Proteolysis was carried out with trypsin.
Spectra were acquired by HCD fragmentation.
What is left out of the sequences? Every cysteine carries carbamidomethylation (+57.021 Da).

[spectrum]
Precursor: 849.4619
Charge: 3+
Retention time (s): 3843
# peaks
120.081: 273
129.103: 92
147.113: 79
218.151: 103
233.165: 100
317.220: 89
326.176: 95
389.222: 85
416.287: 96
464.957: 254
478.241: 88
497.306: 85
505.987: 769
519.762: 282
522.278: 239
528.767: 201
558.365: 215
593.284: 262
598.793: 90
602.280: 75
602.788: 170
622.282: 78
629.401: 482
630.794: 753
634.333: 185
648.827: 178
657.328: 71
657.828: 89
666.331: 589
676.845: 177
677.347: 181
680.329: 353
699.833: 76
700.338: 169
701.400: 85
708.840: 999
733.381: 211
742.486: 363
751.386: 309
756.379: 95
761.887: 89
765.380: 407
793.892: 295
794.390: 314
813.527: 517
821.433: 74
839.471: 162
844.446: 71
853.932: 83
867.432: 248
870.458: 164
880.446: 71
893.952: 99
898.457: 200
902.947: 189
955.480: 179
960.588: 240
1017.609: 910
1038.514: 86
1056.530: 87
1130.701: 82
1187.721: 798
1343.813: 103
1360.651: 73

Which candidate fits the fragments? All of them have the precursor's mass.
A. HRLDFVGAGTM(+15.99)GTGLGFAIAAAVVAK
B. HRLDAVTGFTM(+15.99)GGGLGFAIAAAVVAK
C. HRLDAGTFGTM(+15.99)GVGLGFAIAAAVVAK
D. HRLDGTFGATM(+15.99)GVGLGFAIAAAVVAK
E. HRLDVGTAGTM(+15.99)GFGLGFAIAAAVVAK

C, that is, HRLDAGTFGTM(+15.99)GVGLGFAIAAAVVAK.

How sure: very high
Peak labels: Imm-F at 120.081 | y1-H2O at 129.103 | y1 at 147.113 | y2 at 218.151 | y3 at 317.220 | int LGFA at 389.222 | y4 at 416.287 | b9^2 at 478.241 | b10-H2O^2 at 519.762 | b4 at 522.278 | b10^2 at 528.767 | y6 at 558.365 | b11-H2O^2 at 593.284 | b11^2 at 602.280 | b12-NH3^2 at 622.282 | y7 at 629.401 | b12^2 at 630.794 | b13^2 at 680.329 | b14-H2O^2 at 699.833 | b14^2 at 708.840 | b7-H2O at 733.381 | y8 at 742.486 | b7 at 751.386 | b15-H2O^2 at 756.379 | b15^2 at 765.380 | b16^2 at 793.892 | b16^2 isotope at 794.390 | y9 at 813.527 | b17^2 at 867.432 | a8 at 870.458 | b8-H2O at 880.446 | b18-H2O^2 at 893.952 | b8 at 898.457 | b18^2 at 902.947 | b9 at 955.480 | y10 at 960.588 | y11 at 1017.609 | b10-H2O at 1038.514 | b10 at 1056.530 | y12 at 1130.701 | y13 at 1187.721 | y15 at 1343.813